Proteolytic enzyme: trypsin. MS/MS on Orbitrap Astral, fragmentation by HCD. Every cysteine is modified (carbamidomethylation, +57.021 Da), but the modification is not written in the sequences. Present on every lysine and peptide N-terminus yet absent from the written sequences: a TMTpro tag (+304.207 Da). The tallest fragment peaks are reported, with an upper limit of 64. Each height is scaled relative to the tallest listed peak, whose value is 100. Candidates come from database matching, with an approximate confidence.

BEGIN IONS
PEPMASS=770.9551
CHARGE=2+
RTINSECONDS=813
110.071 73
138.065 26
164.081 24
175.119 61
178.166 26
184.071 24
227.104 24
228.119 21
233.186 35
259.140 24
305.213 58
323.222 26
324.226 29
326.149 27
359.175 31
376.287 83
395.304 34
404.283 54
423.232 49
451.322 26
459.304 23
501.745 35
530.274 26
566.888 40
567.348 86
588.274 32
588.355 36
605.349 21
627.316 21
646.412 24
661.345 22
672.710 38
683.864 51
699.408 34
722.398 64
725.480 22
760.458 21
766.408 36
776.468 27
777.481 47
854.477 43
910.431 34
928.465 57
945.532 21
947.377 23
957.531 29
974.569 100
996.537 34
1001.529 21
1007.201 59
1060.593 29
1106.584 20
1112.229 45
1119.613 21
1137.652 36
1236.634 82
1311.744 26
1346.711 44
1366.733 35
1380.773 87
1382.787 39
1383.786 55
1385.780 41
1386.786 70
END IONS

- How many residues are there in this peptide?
  Residues: 10.

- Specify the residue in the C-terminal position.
  Arginine (R)

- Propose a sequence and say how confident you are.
  VYPILVEFTR
Match confidence: secure, 98%

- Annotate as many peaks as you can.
  175.12 y1+; 423.23 y3+; 974.57 y8+; 1137.65 y9+; 404.28 b1+; 567.35 b2+; 777.48 b4+; 259.14 y2-NH3+; 957.53 y8-NH3+; 1119.61 y9-H2O+; 376.29 a1+; 324.23 PIL internal; 699.41 PILVEF internal; 305.21 tag ion

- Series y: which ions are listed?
  y1, y3, y8 and y9.